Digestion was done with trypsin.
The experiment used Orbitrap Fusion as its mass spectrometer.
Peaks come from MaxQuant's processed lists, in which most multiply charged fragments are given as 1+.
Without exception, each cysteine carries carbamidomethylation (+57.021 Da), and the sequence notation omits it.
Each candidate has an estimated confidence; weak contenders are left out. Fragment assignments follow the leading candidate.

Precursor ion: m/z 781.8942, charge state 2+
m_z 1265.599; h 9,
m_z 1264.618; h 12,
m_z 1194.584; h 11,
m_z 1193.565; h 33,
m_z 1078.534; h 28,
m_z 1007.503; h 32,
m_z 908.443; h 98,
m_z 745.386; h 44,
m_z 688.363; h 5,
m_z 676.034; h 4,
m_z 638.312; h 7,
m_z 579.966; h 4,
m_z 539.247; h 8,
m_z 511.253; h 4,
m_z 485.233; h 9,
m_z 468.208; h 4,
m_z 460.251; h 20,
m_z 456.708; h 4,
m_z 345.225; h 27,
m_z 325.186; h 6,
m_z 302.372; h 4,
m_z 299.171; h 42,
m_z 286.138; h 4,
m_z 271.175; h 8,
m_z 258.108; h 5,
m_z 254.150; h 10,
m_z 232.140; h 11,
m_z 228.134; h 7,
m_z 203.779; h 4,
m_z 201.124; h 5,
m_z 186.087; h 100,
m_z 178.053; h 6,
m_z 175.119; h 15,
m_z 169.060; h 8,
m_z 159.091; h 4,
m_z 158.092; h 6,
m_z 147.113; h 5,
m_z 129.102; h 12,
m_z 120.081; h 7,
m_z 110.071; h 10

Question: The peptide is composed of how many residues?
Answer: It has 15 residues.

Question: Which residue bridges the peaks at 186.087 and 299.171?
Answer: Gap 113.084: leucine or isoleucine (L/I), residue mass 113.084.

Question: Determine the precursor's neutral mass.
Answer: 1561.774 Da [(m/z − 1.00728) × 2].

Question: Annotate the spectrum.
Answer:
- y1 +R, 175.119
- y2 +G, 232.140
- y3 +I, 345.225
- y4 +D, 460.251
- y6 +LD, 688.363
- y7 +G, 745.386
- y8 +Y, 908.443
- y9 +V, 1007.503
- y11 +DA, 1193.565
- y12 +A, 1264.618
- b2 +AN, 186.087
- b3 +L, 299.171
- b5 +AD, 485.233
- b2-NH3, 169.060
- b5-NH3, 468.208
- b6-NH3, 539.247
- b7-NH3, 638.312
- a2, 158.092
- a3, 271.175
- internal NL, 228.134
- internal ADA, 258.108
- internal DAV, 286.138

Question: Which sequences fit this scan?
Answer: ANLADAVYGLDDIGR
Estimated probability: 99%
Not ruled out: none

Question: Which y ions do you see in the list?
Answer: y1, y2, y3, y4, y6, y7, y8, y9, y11 and y12.

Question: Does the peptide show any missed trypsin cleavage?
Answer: Missed cleavages: none.